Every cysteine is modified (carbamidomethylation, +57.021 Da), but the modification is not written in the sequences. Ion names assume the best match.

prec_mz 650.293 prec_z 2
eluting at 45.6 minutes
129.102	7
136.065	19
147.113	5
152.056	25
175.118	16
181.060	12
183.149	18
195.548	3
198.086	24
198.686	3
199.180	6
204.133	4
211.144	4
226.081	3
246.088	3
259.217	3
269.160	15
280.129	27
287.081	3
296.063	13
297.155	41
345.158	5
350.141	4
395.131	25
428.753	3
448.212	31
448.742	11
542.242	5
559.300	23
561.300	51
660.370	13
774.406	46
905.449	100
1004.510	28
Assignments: y1 = 175.118; b2-H3PO4 = 198.086; int. MN = 246.088; b2 = 296.063; b3-H3PO4 = 297.155; int. VMN = 345.158; b3 = 395.131; y4 = 448.212; b5-H3PO4 = 542.242; y5 = 561.300; y6 = 660.370; y7 = 774.406; y8 = 905.449; y9 = 1004.510
Match: S(+79.97)QVMNVIGSER
How sure: confident, 99%
Modified residues: phosphorylation on S1 | Share of listed intensity explained: 67% | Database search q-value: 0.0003 | Protein's organism: Homo sapiens | Measured neutral mass: 1298.571 Da | Order not shown by the fragments: S1-Q2, G8-E10

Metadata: The analysed material came from Homo sapiens. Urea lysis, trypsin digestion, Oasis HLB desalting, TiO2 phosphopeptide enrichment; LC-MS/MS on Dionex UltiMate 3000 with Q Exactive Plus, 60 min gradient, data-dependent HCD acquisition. Conditions of this sample: material: cancer cell line. Proteins were digested with trypsin. The mass spectrometer used for acquisition was Q Exactive Plus.